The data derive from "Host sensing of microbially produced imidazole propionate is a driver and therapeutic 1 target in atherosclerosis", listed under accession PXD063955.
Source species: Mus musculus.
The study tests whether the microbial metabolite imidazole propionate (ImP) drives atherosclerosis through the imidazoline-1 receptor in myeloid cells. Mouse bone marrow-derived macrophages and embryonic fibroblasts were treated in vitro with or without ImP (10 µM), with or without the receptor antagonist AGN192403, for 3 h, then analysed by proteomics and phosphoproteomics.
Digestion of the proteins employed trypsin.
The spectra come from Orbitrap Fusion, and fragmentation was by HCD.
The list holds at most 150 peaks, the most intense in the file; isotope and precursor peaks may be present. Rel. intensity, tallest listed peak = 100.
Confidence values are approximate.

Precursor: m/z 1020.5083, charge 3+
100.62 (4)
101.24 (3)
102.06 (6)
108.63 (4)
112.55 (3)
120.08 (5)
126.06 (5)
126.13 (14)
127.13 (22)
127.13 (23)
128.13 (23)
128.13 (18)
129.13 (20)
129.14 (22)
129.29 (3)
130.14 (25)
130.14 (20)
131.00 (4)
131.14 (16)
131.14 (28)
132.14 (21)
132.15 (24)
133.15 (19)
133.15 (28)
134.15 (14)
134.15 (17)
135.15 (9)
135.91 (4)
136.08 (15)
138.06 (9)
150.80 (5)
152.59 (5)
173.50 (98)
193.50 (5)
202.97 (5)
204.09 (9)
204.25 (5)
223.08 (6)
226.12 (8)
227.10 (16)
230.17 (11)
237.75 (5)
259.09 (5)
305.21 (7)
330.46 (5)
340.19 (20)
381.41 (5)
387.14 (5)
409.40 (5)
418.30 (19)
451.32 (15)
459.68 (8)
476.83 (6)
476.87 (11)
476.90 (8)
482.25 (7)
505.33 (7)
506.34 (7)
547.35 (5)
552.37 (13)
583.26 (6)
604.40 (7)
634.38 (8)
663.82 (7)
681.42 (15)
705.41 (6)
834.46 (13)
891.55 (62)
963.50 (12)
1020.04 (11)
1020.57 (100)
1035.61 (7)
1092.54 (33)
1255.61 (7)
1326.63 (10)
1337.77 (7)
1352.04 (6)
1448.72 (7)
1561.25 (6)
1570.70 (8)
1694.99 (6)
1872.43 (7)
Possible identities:
#1 (+304.21)-TVEAEEEYAEDC(+57.02)PELVPIETK(+304.21) - 90%
Formula: C121[13C]14H213N25[15N]4O48S | Calculated mass: 3058.5190 Da | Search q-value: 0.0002 | Species: Mus musculus | Observed mass: 3058.503 Da
Assignments: 102.06 = E immonium | 126.13 = reporter ion | 127.13 = reporter ion | 127.13 = reporter ion | 128.13 = reporter ion | 128.13 = reporter ion | 129.13 = reporter ion | 129.14 = reporter ion | 130.14 = reporter ion | 130.14 = reporter ion | 131.14 = reporter ion | 131.14 = reporter ion | 132.14 = reporter ion | 132.15 = reporter ion | 133.15 = reporter ion | 133.15 = reporter ion | 134.15 = reporter ion | 134.15 = reporter ion | 135.15 = reporter ion | 136.08 = Y immonium | 305.21 = intact tag | 340.19 = PEL internal | 387.14 = C(+57.02)PE internal | 451.32 = y1 | 505.33 = b2 | 552.37 = y2 | 634.38 = b3 | 681.42 = y3 | 705.41 = b4 | 834.46 = b5 | 891.55 = y5 | 963.50 = b6 | 1092.54 = b7 | 1255.61 = b8 | 1326.63 = b9 | 1570.70 = b11